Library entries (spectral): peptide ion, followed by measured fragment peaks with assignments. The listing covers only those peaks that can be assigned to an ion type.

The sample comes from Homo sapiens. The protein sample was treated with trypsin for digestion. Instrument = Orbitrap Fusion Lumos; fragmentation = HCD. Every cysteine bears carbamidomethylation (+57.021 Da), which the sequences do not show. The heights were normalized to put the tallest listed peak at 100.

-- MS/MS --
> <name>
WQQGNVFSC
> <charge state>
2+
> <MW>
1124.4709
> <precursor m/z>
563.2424
m/z	abundance [%]	annotation
120.081	16	imm. F
133.043	8	imm. C(cam)
159.092	11	imm. W
172.072	1	int. GN
179.049	85	y1
186.088	1	int. QG
207.113	2	int. FS-CO
235.108	3	int. FS
248.070	8	y2-H2O
257.125	2	int. QQ
266.081	100	y2
271.141	3	int. GNV
298.119	7	b2-NH3
300.131	5	int. QGN
315.146	11	b2
395.139	8	y3-H2O
399.199	5	int. QGNV
413.150	28	y3
426.177	1	b3-NH3
428.190	2	int. QQGN
443.204	5	b3
494.208	2	y4-H2O
500.226	2	b4
512.218	6	y4
554.238	7	p-H2O 2+
554.736	8	p-H2O 2+ 13C
597.242	4	b5-NH3
614.269	9	b5
683.282	1	y6
685.341	2	a6
695.327	2	b6-H2O
696.311	12	b6-NH3
713.337	26	b6
793.329	1	y7-H2O
832.410	2	a7
842.392	1	b7-H2O
843.379	13	b7-NH3
860.404	15	b7
929.425	2	b8-H2O
930.414	5	b8-NH3
947.436	6	b8
Confidence: 99%